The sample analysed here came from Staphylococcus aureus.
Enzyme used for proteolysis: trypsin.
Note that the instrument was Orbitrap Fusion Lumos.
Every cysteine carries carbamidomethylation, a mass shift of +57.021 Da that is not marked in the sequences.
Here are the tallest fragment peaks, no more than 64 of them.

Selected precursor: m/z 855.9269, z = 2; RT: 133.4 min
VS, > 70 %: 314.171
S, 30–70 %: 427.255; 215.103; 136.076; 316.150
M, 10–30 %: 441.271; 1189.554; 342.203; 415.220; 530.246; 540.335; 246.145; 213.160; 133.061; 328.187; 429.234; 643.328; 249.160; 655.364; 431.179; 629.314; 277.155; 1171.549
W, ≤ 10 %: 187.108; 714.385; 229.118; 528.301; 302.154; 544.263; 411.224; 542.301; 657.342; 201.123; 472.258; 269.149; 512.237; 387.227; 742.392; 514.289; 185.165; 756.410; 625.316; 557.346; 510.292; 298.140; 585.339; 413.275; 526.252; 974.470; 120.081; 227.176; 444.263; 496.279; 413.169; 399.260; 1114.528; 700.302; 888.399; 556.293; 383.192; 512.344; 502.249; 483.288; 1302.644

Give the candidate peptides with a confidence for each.
MGILGIEMESAGLYLN, confident

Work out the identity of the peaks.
{"133.06": "y(1)", "246.15": "y(2)", "302.15": "b(3)", "472.26": "b(5)", "585.34": "b(6)", "714.39": "b(7)", "974.47": "b(9)", "1189.55": "b(12)", "1302.64": "b(13)", "229.12": "y(2)-NH3", "1114.53": "b(11)-H2O", "1171.55": "b(12)-H2O", "444.26": "a(5)", "557.35": "a(6)", "136.08": "immonium Y"}

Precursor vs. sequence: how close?
The calculated m/z equals 855.9257; accordingly, the error equals +1.4 ppm.

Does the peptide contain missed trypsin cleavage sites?
The peptide contains none.

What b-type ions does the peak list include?
b3, b5, b6, b7, b9, b12 and b13.